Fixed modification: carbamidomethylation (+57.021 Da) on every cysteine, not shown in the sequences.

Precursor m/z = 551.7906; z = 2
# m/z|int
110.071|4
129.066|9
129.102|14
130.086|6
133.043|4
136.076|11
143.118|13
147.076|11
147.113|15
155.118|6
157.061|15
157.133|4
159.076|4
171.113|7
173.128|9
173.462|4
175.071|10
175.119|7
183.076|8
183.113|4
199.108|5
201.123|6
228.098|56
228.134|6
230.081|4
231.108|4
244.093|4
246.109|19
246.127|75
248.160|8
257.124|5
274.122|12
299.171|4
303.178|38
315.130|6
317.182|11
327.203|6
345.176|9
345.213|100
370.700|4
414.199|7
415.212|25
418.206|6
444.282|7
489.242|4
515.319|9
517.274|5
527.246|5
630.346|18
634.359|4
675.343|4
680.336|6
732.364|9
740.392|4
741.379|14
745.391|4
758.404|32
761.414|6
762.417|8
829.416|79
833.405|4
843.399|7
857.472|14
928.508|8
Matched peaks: 147.113 (y1 +K), 248.160 (y2 +T), 345.213 (y3 +P), 444.282 (y4 +V), 515.319 (y5 +A), 630.346 (y6 +D), 758.404 (y7 +Q), 857.472 (y8 +V), 928.508 (y9 +A), 175.071 (b2 +SS), 246.109 (b3 +A), 345.176 (b4 +V), 129.102 (y1-H2O), 130.086 (y1-NH3), 327.203 (y3-H2O), 740.392 (y7-H2O), 741.379 (y7-NH3), 370.700 (y7-H2O++), 157.061 (b2-H2O), 228.098 (b3-H2O), 147.076 (a2), 317.182 (a4), 143.118 (internal AV-CO), 159.076 (internal SA), 171.113 (internal AV), 199.108 (internal PT), 228.134 (internal VQ), 244.093 (internal QD), 299.171 (internal AVQ), 315.130 (internal QDA), 414.199 (internal AVQD)
Suggested sequence: SSAVQDAVPTK
Confidence: 0.99
Molecular formula: C46H79N13O18
Theoretical neutral mass: 1101.5666 Da
Error: +0.0 ppm
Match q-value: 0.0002
Measured neutral mass: 1101.567 Da
Residues the ladder does not order: none

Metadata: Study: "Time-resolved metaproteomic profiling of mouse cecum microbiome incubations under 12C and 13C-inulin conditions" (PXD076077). The digestion used trypsin. Run on Orbitrap Fusion, fragmented with HCD.